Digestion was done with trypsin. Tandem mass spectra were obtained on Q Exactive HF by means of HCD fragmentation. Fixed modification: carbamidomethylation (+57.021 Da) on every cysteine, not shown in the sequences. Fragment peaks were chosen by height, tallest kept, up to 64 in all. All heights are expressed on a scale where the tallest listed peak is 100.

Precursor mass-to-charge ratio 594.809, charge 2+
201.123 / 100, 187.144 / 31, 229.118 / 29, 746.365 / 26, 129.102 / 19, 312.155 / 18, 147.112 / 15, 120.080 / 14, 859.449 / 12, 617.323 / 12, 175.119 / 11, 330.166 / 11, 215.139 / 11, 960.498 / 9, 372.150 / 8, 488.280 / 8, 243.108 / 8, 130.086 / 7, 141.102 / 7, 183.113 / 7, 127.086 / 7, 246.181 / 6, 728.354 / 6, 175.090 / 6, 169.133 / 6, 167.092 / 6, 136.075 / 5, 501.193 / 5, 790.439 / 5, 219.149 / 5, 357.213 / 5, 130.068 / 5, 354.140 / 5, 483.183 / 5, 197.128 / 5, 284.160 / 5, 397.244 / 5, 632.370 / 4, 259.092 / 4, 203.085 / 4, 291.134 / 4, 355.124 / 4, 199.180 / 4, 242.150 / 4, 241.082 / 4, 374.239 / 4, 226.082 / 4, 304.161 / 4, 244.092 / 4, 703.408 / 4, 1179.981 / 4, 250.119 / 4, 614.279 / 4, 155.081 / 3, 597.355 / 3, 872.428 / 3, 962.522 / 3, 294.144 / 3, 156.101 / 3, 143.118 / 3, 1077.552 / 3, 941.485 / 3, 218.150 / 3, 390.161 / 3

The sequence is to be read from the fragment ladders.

Precursor record: m/z 594.809 | charge 2+ | neutral mass 1187.603 Da.

From the C-terminus, the y series, with water plus one proton (19.018) as its origin:
y1 147.112: +128.094 = K
y2 246.181: +99.069 = V
y3 374.239: +128.058 = Q
y4 488.280: +114.041 = N
y5 617.323: +129.043 = E
y6 746.365: +129.042 = E
y7 859.449: +113.084 = L/I
y8 960.498: +101.049 = T
From the last y ion to the whole peptide (MH+): 228.11 = a gap (could be D + L/I, or E + V, or M + P, in either order)

b series | from N-terminus | start H+ (1.007):
b2 229.118: +228.111 = a gap (could be D + L/I, or E + V, or M + P, in either order)
b3 330.166: +101.048 = T

Reading, N- to C-terminus: [gap 228.111]TLEENQVK (unresolved stretches are given as masses). L stands for leucine or isoleucine, which have the same mass.

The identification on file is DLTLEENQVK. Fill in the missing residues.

228.111: DL, 228.111 by calculation
Peptide mass: 1187.603 Da (calculated).

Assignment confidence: confident
Fragment annotation:
y1-H2O	129.102
y1-NH3	130.086
y1	147.112
internal LT-CO	187.144
internal LT-H2O	197.128
a2	201.123
internal LT	215.139
internal EN-H2O	226.082
b2	229.118
internal EE-H2O	241.082
internal NQ	243.108
internal EN	244.092
y2	246.181
internal EE	259.092
b3-H2O	312.155
b3	330.166
internal ENQ-H2O	354.140
y3-NH3	357.213
internal ENQ	372.150
y3	374.239
y4	488.280
internal EENQ	501.193
y5	617.323
y6-H2O	728.354
y6	746.365
y7	859.449
y8	960.498